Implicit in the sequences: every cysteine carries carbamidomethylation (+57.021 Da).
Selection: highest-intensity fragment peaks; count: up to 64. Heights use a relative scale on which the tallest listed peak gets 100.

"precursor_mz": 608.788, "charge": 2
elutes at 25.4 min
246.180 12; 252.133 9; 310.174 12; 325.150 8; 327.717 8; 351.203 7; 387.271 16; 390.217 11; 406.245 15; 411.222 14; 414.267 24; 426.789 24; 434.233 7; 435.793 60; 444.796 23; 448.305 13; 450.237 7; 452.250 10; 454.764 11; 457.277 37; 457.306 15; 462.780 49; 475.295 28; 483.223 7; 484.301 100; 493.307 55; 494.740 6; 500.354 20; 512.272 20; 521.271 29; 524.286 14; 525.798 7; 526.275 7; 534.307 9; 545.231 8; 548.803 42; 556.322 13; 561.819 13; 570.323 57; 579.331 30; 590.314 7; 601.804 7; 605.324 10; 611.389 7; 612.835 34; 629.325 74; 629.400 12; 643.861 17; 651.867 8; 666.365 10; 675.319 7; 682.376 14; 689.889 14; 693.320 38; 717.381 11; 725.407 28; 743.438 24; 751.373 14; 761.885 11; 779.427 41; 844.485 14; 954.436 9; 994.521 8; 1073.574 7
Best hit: DNVHNVFDTR
Confidence: 60%
Precursor neutral mass: 1215.561 Da
Fragment matches: y6 751.373

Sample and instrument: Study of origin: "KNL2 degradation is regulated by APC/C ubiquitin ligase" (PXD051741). This sample is of Arabidopsis thaliana origin. Sample details: extract: IgG bead affinity purification, in-gel tryptic digest. Digestion enzyme: trypsin. The peptides were measured on maXis.